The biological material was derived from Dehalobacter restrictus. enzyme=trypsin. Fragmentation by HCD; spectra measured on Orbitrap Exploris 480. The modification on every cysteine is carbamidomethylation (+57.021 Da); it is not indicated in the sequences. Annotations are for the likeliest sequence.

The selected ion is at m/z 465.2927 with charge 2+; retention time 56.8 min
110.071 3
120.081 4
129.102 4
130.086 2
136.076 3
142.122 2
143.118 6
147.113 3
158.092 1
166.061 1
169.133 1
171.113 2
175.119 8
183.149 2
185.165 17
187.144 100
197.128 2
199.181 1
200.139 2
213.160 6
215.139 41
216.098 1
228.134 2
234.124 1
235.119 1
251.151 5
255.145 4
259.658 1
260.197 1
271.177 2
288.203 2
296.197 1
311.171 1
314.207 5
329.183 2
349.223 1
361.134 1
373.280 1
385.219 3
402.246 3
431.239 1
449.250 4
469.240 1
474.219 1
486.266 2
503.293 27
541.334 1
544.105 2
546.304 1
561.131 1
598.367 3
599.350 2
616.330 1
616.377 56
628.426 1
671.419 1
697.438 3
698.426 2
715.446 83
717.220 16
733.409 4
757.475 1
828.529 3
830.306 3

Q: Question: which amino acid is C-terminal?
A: It is arginine (R).

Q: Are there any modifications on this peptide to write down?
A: No reportable modification.

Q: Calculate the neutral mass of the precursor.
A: From (m/z − 1.00728) × 2 we get 928.571 Da.

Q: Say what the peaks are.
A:
* 187.144 = a2
* 715.446 = y6
* 616.377 = y5
* 215.139 = b2
* 503.293 = y4
* 185.165 = int. LV-CO
* 175.119 = y1
* 213.160 = int. LV
* 314.207 = b3
* 402.246 = y3
* 828.529 = y7
* 598.367 = y5-H2O
* 385.219 = y3-NH3
* 697.438 = y6-H2O
* 486.266 = y4-NH3
* 197.128 = b2-H2O
* 329.183 = int. LTN
* 271.177 = y2-NH3
* 599.350 = y5-NH3
* 288.203 = y2
* 200.139 = int. NL-CO
* 228.134 = int. NL
* 216.098 = int. TN
* 158.092 = y1-NH3
* 296.197 = b3-H2O
* 349.223 = y6-H2O 2+
* 311.171 = int. LTN-H2O

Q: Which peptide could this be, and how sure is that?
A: TLVLTNLR, probability 0.99

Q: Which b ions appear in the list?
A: b2 and b3.

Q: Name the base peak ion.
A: m/z: 187.144 | Ion: a2 | Description: the first 2 residues (TL), charge 1+, minus CO

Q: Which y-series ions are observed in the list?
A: y1, y2, y3, y4, y5, y6 and y7.